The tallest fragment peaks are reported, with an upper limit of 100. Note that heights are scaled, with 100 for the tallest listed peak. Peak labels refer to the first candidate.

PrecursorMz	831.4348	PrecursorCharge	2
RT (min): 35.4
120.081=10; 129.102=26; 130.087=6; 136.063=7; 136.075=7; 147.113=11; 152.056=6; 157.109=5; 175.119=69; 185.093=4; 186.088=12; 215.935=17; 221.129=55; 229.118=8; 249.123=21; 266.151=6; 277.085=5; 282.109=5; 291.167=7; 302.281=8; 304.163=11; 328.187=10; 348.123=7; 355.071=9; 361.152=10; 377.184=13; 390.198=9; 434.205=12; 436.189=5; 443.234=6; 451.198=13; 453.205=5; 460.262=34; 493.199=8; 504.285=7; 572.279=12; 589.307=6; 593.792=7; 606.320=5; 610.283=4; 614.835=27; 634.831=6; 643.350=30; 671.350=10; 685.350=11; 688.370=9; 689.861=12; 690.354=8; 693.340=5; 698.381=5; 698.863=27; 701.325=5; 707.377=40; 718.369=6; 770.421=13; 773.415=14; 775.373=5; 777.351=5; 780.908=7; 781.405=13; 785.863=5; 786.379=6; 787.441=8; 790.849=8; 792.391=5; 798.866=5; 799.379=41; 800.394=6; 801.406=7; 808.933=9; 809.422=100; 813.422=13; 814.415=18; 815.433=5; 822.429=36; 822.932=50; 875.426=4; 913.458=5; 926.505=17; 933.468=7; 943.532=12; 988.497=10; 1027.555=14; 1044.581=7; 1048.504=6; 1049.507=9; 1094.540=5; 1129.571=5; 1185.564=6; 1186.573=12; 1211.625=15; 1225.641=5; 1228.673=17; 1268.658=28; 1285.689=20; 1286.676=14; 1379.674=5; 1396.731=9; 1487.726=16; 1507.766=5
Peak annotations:
immonium F	120.081
y1-H2O	157.109
y1	175.119
int P[+15.9949]A	185.093
int QG	186.088
a2	221.129
int VE	229.118
b2	249.123
y2	304.163
int VVE	328.187
b3	377.184
b4	434.205
y3-NH3	443.234
y3	460.262
y4-NH3	572.279
y4	589.307
y11-NH3++	606.320
y11++	614.835
y12-NH3++	634.831
y12++	643.350
y5-NH3	671.350
y5	688.370
y13-NH3++	698.863
b7-H2O	701.325
y13++	707.377
y6-NH3	770.421
y14++	780.908
y6	787.441
prec-H2O++	822.429
prec-NH3++	822.932
b9	875.426
y8-NH3	926.505
y8	943.532
y9-NH3	1027.555
y9	1044.581
b12-NH3	1185.564
y11-NH3	1211.625
y11	1228.673
y12-NH3	1268.658
y12	1285.689
y13-NH3	1396.731
Assignment: TFQGP[+15.9949]ATGVVVERER
Assignment confidence: 75%
Measured neutral mass: 1660.855 Da

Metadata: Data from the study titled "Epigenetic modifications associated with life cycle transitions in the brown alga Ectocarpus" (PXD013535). The origin of the sample is Ectocarpus siliculosus. Sample conditions: strain: Ec32; material: histones from isolated nuclei; extract: acid-extracted histones, SDS-PAGE gel band, protease digest. Protein cleavage by trypsin. MS2 spectra: HCD, acquired on Q Exactive HF-X.